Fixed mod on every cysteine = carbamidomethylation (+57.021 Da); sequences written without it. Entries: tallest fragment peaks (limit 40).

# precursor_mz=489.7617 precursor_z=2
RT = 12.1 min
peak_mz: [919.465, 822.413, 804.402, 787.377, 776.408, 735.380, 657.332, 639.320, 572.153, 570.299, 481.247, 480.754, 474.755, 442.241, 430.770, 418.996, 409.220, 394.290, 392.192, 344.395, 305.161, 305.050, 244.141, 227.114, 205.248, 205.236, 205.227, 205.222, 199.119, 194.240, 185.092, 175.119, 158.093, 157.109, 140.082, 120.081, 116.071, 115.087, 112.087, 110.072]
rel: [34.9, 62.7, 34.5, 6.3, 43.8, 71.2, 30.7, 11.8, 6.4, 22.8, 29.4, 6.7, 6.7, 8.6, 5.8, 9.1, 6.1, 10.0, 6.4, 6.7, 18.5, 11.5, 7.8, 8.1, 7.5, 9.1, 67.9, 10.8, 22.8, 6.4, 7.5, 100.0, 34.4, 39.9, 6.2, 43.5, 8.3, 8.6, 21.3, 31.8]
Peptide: RSPTQSFR
Confidence in the match: firm, 99%
Mods: none | Formula: C41H67N15O13 | Precursor mass error: +4.7 ppm | Intensity explained: 70% | Bonds covered: 6 of 7 | Taxon: Homo sapiens | Precursor neutral mass: 977.509 Da
Labelled peaks:
175.119  y1
735.380  y6
822.413  y7
776.408  a7
120.081  F immonium
157.109  y1-H2O
804.402  b7
158.093  y1-NH3
657.332  b6
481.247  p-NH3²⁺
570.299  b5
112.087  R-NH3 immonium
305.161  y2-NH3
639.320  b6-H2O
442.241  b4
227.114  b2-NH3
244.141  b2
185.092  int(SP)
480.754  p-H2O²⁺
392.192  y3-NH3
787.377  b7-NH3
409.220  y3

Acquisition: The sample material stems from Homo sapiens. Experimental condition: strain: U2OS; material: cells; method: Q Exactive HF; fraction: F5. Protease used: trypsin. Method used for fragmentation: HCD.